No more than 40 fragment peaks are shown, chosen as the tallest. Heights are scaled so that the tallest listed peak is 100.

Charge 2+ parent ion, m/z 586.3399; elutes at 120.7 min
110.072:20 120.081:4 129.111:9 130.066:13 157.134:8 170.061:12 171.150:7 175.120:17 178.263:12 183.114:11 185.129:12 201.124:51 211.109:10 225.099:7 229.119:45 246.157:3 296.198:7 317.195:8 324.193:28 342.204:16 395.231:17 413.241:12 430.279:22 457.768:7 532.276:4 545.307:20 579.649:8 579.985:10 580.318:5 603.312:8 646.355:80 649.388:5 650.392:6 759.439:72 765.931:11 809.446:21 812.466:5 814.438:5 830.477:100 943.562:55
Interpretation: EVIALTDIAAR - 99%
Modified residues: none; Molecular formula: C51H90N14O17; Theoretical neutral mass: 1170.6608 Da; Mass error: +3.8 ppm; Protein's organism: Rhizobium etli; Neutral mass: 1170.665 Da; Order not fixed by the main ion series: E1-V2
Labelled peaks:
internal IA-CO	157.134
y1+	175.120
internal IA	185.129
a2+	201.124
b2-H2O+	211.109
b2+	229.119
y2+	246.157
y3+	317.195
b3-H2O+	324.193
b3+	342.204
b4-H2O+	395.231
b4+	413.241
y4+	430.279
y5+	545.307
y6+	646.355
y7+	759.439
y8-H2O+	812.466
y8+	830.477
y9+	943.562

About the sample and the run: Organism: Rhizobium etli CFN 42. Experimental condition: strain: CFN42; material: bacteroids from root nodules; setting: symbiosis with Phaseolus vulgaris; time: 18 days post-inoculation. The proteins had been digested by trypsin. Run on LTQ, fragmented with HCD.